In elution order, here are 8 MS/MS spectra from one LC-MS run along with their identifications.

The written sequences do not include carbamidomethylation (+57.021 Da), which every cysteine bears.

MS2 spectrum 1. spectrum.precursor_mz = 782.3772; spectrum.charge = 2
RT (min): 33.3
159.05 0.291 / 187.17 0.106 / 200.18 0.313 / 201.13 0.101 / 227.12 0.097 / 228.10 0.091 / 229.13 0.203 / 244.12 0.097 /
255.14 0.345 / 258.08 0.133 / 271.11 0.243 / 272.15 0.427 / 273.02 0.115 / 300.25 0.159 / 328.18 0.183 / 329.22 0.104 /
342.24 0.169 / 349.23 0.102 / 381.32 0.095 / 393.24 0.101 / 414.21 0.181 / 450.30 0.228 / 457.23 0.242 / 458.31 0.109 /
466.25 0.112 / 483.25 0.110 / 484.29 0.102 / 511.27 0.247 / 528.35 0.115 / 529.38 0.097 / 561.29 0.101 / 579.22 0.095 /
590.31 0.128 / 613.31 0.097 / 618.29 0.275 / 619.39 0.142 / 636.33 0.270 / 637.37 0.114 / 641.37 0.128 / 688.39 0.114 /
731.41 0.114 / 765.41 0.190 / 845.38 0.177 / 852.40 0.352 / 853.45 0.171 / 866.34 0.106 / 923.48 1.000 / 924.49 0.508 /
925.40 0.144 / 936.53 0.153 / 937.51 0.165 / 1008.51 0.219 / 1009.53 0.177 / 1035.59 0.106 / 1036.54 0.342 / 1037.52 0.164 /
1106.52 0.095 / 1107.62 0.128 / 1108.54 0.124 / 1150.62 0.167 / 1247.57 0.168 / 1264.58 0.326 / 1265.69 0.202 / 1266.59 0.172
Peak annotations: 200.18 y2-H2O, 272.15 a2, 300.25 b2, 349.23 y3, 414.21 b3, 450.30 y4, 511.27 b4-NH3, 528.35 b4, 561.29 y5-H2O, 579.22 y5, 613.31 a5, 618.29 y6-H2O, 619.39 y6-H2O iso1, 636.33 y6, 637.37 y6 iso1, 641.37 b5, 765.41 y7, 852.40 y8, 853.45 y8 iso1, 923.48 y9, 924.49 y9 iso1, 1036.54 y10, 1037.52 y10 iso1, 1150.62 y11, 1247.57 y12-NH3, 1264.58 y12, 1265.69 y12 iso1
Peptide call: WLNNIASEGETMAK - 99%
Modifications: none; Theoretical neutral mass: 1562.7399 Da; Observed mass: 1562.740 Da

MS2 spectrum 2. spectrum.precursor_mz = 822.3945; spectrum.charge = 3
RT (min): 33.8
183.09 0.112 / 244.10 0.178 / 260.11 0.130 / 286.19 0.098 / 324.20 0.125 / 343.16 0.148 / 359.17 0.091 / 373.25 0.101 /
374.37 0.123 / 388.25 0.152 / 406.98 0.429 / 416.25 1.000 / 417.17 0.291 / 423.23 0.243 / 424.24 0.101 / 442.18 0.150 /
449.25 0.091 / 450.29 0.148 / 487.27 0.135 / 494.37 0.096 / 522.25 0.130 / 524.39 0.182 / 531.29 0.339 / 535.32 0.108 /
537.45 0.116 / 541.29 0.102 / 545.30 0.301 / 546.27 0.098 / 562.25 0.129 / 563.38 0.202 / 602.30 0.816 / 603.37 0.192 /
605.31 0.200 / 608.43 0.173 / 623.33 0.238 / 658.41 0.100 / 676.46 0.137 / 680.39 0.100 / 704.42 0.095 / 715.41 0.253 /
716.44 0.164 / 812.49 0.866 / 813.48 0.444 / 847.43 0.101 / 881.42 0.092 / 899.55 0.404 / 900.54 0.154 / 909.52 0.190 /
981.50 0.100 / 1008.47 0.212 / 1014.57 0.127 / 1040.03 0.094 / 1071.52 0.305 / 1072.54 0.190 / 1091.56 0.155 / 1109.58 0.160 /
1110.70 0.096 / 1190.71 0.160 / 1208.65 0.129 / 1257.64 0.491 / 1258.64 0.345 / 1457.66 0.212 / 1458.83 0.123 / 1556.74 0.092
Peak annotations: 244.10 y2-H2O or b5++, 359.17 y3, 388.25 b4, 406.98 y8++, 416.25 y4, 417.17 y4 iso1, 450.29 y9++, 487.27 b5, 531.29 y5, 602.30 y6, 603.37 y6 iso1, 605.31 b11++, 715.41 y7, 812.49 y8, 813.48 y8 iso1, 847.43 y17++, 881.42 a8 or y9-H2O, 899.55 y9, 900.54 y9 iso1, 909.52 b8, 1008.47 b9, 1014.57 y10, 1071.52 y11, 1072.54 y11 iso1, 1091.56 b10-H2O, 1109.58 b10, 1110.70 b10 iso1, 1190.71 b11-H2O, 1208.65 b11, 1257.64 y13, 1258.64 y13 iso1, 1457.66 y15, 1458.83 y15 iso1, 1556.74 y16
Peptide call: GSNEVVWHVTVGEGDSPIADGPSR - 99%
Modifications: none; Theoretical neutral mass: 2464.1619 Da; Observed mass: 2464.162 Da

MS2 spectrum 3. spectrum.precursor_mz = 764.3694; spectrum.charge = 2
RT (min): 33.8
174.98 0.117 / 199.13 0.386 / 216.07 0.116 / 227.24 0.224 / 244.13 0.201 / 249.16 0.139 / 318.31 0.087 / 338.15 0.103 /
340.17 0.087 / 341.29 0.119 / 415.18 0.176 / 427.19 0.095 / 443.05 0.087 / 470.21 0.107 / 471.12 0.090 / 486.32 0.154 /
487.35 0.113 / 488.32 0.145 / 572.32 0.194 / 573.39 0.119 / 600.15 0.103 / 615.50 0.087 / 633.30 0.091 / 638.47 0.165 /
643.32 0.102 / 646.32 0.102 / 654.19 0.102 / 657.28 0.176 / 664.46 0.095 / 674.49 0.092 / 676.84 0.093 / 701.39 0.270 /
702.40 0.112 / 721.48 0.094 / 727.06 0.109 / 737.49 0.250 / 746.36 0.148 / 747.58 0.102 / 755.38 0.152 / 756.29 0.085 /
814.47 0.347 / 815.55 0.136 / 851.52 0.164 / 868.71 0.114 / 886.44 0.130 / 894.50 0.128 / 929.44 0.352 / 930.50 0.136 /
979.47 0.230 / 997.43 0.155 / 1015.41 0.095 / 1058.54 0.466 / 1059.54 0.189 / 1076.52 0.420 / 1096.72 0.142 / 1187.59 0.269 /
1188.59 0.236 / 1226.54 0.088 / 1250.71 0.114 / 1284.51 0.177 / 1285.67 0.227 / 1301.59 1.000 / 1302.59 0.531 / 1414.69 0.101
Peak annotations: 199.13 a2, 227.24 b2, 338.15 y2, 341.29 b3, 470.21 b4, 572.32 y4, 701.39 y5, 702.40 y5 iso1, 755.38 precursor-H2O++, 814.47 y6, 815.55 y6 iso1, 929.44 y7, 930.50 y7 iso1, 1058.54 y8, 1059.54 y8 iso1, 1187.59 y9, 1188.59 y9 iso1, 1301.59 y10, 1302.59 y10 iso1, 1414.69 y11
Peptide call: IINEEDIEAYYR - 99%
Modifications: none; Theoretical neutral mass: 1526.7253 Da; Observed mass: 1526.724 Da

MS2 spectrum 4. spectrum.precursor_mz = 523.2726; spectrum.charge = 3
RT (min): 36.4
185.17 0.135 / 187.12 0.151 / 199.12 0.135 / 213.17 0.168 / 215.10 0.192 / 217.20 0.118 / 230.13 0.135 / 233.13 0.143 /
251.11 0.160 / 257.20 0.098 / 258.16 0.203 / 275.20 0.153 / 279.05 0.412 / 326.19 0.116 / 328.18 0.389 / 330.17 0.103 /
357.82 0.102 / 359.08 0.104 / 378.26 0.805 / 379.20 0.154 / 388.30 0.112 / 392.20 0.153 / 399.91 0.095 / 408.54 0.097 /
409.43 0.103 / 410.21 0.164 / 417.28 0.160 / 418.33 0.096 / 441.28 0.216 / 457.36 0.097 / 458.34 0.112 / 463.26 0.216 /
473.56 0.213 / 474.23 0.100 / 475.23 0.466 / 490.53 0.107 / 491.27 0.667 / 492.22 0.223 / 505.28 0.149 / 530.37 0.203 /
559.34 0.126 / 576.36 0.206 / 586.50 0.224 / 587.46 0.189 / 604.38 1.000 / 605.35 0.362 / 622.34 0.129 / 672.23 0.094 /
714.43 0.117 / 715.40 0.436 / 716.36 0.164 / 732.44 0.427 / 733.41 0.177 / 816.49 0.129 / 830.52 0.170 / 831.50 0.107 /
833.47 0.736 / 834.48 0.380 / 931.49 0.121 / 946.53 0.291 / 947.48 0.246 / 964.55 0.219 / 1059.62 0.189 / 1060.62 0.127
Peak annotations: 251.11 a2, 257.20 y2-H2O, 258.16 y2-NH3, 275.20 y2, 279.05 b2, 378.26 b3, 379.20 b3 iso1, 388.30 y3, 417.28 y7++, 457.36 y4-H2O, 458.34 y4-NH3, 463.26 a4, 475.23 y4, 491.27 b4, 492.22 b4 iso1, 576.36 a5, 604.38 y5 or b5, 732.44 y6, 733.41 y6 iso1, 816.49 y7-NH3, 833.47 y7, 834.48 y7 iso1, 946.53 b8-H2O or y8-H2O, 964.55 y8 or b8
Peptide call: YDVLIMTQESLQK - 99%
Modifications: none; Theoretical neutral mass: 1566.7963 Da; Observed mass: 1566.796 Da

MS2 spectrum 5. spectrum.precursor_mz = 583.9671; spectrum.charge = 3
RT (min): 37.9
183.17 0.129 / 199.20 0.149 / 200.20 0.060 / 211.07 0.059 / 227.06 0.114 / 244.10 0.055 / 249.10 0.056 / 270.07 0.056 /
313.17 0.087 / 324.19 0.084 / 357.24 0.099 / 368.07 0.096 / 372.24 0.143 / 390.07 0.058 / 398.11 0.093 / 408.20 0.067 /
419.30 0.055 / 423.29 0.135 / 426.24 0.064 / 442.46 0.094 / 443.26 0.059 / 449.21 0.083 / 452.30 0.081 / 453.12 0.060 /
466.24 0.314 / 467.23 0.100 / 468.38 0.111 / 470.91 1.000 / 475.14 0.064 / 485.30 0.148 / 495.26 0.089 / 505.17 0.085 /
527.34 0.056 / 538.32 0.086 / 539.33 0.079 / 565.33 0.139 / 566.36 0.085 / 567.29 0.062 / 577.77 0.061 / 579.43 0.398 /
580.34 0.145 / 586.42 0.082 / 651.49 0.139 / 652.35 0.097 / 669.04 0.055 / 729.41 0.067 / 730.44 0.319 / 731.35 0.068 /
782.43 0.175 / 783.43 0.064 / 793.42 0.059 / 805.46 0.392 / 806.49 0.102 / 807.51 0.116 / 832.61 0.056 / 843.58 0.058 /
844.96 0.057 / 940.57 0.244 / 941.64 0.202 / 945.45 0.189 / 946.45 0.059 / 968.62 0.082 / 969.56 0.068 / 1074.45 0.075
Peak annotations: 423.29 y3, 449.21 b4-NH3, 466.24 b4, 467.23 b4 iso1, 538.32 y4, 579.43 b5, 580.34 b5 iso1, 586.42 y9++, 651.49 y5, 782.43 y6, 783.43 y6 iso1, 793.42 b13-H2O++, 805.46 b7, 806.49 b7 iso1, 945.45 y7, 946.45 y7 iso1, 968.62 b8, 1074.45 y8
Peptide call: RPPDLPEYMIDYIK - 99%
Modifications: none; Theoretical neutral mass: 1748.8807 Da; Observed mass: 1748.879 Da

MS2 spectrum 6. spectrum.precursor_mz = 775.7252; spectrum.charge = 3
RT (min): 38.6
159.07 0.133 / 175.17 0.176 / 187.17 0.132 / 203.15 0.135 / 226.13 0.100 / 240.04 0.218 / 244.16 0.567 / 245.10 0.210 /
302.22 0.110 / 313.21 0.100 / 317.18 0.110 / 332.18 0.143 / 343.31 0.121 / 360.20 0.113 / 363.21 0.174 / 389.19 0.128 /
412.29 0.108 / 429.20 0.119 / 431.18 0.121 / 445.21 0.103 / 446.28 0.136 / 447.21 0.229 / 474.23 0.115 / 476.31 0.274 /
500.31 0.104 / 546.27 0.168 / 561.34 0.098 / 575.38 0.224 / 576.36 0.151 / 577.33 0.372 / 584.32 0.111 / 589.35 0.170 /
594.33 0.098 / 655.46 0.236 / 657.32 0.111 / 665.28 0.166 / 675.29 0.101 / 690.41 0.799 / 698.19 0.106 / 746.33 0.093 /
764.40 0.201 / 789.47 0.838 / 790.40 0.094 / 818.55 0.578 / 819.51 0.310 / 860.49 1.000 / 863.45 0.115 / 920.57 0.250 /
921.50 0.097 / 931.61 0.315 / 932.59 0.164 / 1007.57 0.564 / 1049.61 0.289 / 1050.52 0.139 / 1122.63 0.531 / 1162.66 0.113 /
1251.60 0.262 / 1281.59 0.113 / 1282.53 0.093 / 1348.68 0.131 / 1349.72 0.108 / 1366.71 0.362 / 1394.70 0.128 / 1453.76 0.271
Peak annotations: 159.07 b2, 226.13 y2-H2O, 244.16 y2, 343.31 y3, 575.38 b11-H2O++, 584.32 y5 or b11++, 589.35 b6-H2O, 655.46 y6, 698.19 b13++, 818.55 y7, 819.51 y7 iso1, 931.61 y8, 932.59 y8 iso1, 1281.59 b12, 1282.53 b12 iso1, 1394.70 b13
Peptide call: ASVYSVNEDDSNLIYAQLVPK - 90%
Modifications: none; Theoretical neutral mass: 2324.1536 Da; Observed mass: 2324.154 Da

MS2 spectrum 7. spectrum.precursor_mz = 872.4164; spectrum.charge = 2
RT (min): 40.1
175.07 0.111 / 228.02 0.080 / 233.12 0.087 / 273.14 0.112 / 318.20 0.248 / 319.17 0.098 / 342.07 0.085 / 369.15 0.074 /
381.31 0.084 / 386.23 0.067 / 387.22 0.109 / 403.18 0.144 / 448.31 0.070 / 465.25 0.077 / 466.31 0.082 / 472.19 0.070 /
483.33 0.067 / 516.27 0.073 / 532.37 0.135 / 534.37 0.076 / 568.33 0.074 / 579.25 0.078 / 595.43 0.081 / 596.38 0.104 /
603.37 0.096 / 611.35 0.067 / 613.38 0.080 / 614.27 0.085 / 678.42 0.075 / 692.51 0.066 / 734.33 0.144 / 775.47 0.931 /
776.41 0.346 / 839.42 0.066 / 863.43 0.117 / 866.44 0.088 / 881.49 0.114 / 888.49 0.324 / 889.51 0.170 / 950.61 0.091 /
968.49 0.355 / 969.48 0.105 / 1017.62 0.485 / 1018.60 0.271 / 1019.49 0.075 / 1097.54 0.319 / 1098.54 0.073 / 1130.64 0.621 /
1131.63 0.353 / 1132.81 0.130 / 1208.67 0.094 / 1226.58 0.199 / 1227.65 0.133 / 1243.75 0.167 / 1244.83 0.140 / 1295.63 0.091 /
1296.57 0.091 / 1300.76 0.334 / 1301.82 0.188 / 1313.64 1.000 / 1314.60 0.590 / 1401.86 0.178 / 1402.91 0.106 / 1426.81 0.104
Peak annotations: 175.07 y1, 318.20 b3, 386.23 y3-NH3, 403.18 y3, 532.37 y4, 603.37 y5, 614.27 y10++, 734.33 y6, 881.49 y7, 968.49 y8, 969.48 y8 iso1, 1097.54 y9, 1098.54 y9 iso1, 1226.58 y10, 1227.65 y10 iso1, 1295.63 y11-H2O, 1296.57 y11-NH3, 1313.64 y11, 1314.60 y11 iso1, 1426.81 y12
Peptide call: LGFISEESFMAEVER - 99%
Modifications: none; Theoretical neutral mass: 1742.8185 Da; Observed mass: 1742.818 Da

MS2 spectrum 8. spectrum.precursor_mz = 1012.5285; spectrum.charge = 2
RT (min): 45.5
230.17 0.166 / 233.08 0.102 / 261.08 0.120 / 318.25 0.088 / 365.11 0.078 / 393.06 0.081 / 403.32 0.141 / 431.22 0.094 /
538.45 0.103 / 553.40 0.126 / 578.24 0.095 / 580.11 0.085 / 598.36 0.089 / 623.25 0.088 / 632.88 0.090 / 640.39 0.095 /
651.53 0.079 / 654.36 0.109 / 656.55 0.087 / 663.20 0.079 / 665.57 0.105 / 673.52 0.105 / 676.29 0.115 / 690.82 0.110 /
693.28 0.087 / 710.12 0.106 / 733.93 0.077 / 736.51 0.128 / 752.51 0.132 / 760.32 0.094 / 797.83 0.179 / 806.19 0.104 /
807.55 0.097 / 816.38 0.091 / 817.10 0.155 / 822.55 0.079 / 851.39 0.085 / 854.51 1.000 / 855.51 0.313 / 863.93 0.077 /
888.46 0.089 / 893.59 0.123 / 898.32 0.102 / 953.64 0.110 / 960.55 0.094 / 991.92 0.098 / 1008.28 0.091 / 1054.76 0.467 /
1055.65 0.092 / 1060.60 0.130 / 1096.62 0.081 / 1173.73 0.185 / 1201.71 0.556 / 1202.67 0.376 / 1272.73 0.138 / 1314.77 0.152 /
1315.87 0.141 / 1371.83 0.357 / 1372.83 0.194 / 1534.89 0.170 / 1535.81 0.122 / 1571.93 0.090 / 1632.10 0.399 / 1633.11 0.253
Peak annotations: 230.17 b2, 365.11 a3, 393.06 b3, 693.28 b6-NH3, 854.51 y7, 855.51 y7 iso1, 953.64 y8, 1054.76 y9, 1055.65 y9 iso1, 1201.71 y10, 1202.67 y10 iso1, 1314.77 y11, 1315.87 y11 iso1, 1371.83 y12, 1372.83 y12 iso1, 1534.89 y13, 1535.81 y13 iso1, 1632.10 y14, 1633.11 y14 iso1
Peptide call: DNYPYGLFTVPLEQIVR - 99%
Modifications: none; Theoretical neutral mass: 2023.0415 Da; Observed mass: 2023.042 Da

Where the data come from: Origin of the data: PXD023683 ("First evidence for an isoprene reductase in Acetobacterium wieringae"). Conditions of this sample: organism: enrichment culture (Acetobacterium wieringae and Comamonas sp.); material: cells; medium: H2/bicarbonate minimal medium; treatment: isoprene; time: 10 days. The enzyme used for digestion was trypsin. For these measurements the instrument was Orbitrap Fusion Lumos and fragmentation was done by HCD. Fragment masses are of low resolution, good to about 0.5 m/z.